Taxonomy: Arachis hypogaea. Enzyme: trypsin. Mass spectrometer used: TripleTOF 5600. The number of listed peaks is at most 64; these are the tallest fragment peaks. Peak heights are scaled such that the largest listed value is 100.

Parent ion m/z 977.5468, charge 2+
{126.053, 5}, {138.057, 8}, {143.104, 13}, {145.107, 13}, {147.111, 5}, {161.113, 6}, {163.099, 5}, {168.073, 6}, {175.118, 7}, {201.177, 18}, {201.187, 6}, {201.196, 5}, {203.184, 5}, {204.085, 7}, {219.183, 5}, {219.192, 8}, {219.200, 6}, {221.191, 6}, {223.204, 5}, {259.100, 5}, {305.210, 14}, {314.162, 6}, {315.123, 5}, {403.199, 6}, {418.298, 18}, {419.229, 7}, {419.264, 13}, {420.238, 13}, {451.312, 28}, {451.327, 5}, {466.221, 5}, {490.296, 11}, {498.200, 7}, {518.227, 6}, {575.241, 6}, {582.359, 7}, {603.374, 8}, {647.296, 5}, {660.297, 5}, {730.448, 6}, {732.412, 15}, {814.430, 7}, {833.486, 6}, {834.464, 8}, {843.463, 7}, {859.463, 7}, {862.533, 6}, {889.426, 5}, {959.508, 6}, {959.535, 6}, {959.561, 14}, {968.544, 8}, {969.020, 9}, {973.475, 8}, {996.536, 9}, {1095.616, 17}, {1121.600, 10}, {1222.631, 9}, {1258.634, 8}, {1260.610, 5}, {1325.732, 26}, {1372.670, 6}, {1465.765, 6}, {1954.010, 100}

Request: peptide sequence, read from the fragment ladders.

The precursor has m/z 977.5468 and charge 2+, which gives a neutral mass of 1953.079 Da.

y ions in order from the C-terminus, measured from water plus a proton (19.018):
y1 451.312: +432.294 = K(+304.21)
y2 582.359: +131.047 = M
y4 859.463: +277.104 = possibly N + Y (order not shown)
y6 1121.600: +262.137 = possibly V + Y (order not shown)
y7 1222.631: +101.031 = T
From: last y ion; to: whole peptide (MH+); difference: 731.46 = a gap of unknown composition

The b-ion series, read from the N-terminus, with a start of 1.007 (one proton):
b2 490.296: +489.289 = possibly A + N, or G + Q, after taking off the terminal +304.21 (order not shown)
b3 603.374: +113.078 = L/I
b4 732.412: +129.038 = E
b6 996.536: +264.124 = possibly T + Y (order not shown)
b7 1095.616: +99.080 = V

Joining the ladders at b 996.536 and y 1121.600: 163.04 = Y

The steps fix [gap 489.289]LETYV[gap 277.104]MK[iTRAQ8plex], where a mass stands for residues that they leave open. Read L as L or I.

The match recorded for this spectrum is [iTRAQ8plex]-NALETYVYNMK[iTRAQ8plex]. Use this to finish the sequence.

[iTRAQ8plex]-NA weighs 489.285, for the gap of 489.289.
YN weighs 277.106, for the gap of 277.104.
The peptide's calculated mass is 1953.049 Da.

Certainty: very high
Annotation: {"451.312": "y1", "582.359": "y2", "859.463": "y4", "1121.600": "y6", "1222.631": "y7", "490.296": "b2", "603.374": "b3", "732.412": "b4", "996.536": "b6", "1095.616": "b7", "968.544": "precursor-18^2", "969.020": "precursor-17^2"}